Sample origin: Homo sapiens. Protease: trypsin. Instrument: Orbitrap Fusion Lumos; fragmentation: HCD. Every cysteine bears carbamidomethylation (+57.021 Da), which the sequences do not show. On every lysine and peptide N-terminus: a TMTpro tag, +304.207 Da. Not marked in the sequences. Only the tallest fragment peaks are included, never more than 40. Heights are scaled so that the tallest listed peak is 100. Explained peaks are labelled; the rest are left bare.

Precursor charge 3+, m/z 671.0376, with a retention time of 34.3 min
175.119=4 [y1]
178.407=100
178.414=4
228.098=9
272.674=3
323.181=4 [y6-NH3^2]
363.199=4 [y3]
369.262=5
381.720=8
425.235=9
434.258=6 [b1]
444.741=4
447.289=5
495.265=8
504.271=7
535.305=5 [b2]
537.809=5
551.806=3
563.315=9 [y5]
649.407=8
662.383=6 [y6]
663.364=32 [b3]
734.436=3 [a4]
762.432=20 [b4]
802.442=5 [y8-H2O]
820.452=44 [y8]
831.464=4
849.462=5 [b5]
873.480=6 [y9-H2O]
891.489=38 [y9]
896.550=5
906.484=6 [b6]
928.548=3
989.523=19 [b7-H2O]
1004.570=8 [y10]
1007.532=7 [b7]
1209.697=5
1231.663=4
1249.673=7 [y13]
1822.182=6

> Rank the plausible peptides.
ETQVSGTLAGTVTVTSR
Match probability: 0.99

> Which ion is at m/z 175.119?
m/z 175.119 is labelled y1, which refers to the last residue (R), charge 1+.

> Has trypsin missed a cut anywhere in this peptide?
Missed sites: 0.

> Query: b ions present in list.
b1, b2, b3, b4, b5, b6 and b7.